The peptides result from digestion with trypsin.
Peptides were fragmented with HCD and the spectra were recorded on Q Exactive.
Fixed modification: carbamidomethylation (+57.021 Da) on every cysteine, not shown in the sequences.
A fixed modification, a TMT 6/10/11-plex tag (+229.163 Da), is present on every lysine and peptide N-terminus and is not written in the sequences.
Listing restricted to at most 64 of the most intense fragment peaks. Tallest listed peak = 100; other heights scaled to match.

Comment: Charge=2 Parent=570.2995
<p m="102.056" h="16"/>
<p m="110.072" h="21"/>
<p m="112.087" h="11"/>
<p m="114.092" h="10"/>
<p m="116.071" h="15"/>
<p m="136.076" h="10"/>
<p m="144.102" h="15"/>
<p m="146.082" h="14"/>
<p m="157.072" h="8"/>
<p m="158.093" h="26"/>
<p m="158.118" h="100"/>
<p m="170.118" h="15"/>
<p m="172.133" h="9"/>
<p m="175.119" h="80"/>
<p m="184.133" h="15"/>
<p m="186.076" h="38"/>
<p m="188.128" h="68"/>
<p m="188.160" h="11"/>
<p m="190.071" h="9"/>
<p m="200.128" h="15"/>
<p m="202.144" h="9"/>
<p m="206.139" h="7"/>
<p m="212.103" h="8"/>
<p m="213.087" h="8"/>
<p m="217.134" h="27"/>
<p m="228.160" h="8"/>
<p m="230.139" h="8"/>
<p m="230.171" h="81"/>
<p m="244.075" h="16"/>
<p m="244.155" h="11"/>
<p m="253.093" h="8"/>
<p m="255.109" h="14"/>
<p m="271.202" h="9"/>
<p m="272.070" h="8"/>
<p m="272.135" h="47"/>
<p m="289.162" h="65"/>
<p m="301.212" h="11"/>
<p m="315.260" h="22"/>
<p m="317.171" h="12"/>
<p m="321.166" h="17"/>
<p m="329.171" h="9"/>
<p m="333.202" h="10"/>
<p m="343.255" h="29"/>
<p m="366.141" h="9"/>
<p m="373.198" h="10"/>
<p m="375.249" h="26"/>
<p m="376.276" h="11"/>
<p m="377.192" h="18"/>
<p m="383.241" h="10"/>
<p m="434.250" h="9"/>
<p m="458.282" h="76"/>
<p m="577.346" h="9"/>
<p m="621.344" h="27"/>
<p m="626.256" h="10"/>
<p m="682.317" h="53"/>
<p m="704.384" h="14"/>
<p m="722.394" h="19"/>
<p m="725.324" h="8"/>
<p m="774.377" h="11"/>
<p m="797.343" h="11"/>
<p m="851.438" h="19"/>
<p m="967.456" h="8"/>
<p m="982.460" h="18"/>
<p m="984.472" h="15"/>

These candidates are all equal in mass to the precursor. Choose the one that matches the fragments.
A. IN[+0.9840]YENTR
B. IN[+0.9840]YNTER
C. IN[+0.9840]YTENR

Best fit: C
Compare the matched b and y ions: 6 for A, 6 for B and 9 for C.

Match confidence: confident, 99%
Peaks accounted for:
102.06  immonium E
112.09  immonium R-NH3
136.08  immonium Y
158.09  y1-NH3
175.12  y1
230.17  cleaved tag
272.14  y2-NH3
289.16  y2
315.26  a1
343.26  b1
458.28  b2
621.34  b3
682.32  y5
704.38  b4-H2O
722.39  b4
797.34  y6
851.44  b5